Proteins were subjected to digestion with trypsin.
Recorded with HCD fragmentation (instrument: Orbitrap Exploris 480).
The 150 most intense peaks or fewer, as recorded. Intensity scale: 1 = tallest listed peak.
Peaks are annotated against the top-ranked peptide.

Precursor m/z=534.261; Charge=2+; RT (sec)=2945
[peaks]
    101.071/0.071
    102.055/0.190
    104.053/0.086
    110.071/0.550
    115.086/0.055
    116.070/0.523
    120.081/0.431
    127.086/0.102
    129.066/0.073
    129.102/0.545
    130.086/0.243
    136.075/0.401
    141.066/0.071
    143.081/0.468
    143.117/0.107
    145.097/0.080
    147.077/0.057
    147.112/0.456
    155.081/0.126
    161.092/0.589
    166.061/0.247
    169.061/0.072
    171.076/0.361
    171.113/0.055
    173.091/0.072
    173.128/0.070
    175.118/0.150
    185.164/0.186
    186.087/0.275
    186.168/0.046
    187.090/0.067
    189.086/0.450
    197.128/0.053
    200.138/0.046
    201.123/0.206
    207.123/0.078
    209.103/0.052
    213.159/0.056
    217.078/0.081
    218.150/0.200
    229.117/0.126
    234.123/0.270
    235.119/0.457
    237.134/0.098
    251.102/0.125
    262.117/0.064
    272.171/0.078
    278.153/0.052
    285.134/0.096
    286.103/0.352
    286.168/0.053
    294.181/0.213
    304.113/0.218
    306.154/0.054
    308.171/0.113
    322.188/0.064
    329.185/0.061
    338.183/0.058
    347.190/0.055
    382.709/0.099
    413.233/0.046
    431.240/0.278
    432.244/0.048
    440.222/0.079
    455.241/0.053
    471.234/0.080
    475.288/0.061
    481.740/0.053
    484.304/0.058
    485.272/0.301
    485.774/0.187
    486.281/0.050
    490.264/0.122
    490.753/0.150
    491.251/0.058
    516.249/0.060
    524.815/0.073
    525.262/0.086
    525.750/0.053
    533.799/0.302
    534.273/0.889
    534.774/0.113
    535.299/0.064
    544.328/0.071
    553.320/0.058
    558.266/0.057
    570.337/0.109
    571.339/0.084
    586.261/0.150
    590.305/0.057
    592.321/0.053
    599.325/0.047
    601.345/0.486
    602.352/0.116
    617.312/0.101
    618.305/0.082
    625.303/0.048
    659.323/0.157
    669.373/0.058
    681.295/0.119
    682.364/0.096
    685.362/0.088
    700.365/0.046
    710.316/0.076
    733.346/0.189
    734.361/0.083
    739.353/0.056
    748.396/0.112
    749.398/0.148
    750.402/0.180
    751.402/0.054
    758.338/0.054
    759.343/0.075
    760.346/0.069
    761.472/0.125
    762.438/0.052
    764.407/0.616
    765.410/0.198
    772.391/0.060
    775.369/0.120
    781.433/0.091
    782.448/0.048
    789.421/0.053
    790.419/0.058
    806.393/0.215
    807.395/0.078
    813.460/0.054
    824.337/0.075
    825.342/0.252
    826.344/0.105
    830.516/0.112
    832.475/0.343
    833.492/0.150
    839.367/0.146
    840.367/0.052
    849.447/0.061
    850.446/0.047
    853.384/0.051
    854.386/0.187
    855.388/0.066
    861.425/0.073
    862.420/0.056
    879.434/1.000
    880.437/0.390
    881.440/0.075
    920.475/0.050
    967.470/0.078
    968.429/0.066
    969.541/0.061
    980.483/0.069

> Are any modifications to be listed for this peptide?
Negative.

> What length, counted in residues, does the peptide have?
The peptide has 9 residues.

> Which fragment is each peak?
110.071 immonium H; 120.081 immonium F; 129.102 y1-H2O; 130.086 y1-NH3; 136.075 immonium Y; 143.117 internal GL-CO; 147.112 y1; 161.092 a2; 171.076 b2-H2O; 171.113 internal GL; 189.086 b2; 285.134 internal HF; 286.103 b3-H2O; 294.181 y2; 304.113 b3; 308.171 internal GLH; 382.709 y6^2+; 431.240 y3; 432.244 y3 isotope; 440.222 y7^2+; 455.241 internal GLHF; 471.234 internal YGLH; 481.740 y8-H2O^2+; 525.262 parent-H2O^2+; 525.750 parent-NH3^2+; 544.328 y4; 601.345 y5; 602.352 y5 isotope; 764.407 y6; 765.410 y6 isotope; 861.425 y7-H2O; 879.434 y7; 880.437 y7 isotope; 881.440 y7 2nd isotope; 980.483 y8

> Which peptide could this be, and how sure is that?
STDYGLHFK
Conf.: 0.99
Runners-up: n/a

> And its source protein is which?
Transmembrane protein (DWZ32_10775, A0AB37MBE8, Bacteroides intestinalis), residues 23 to 31 (other genes whose proteins hold it: 1).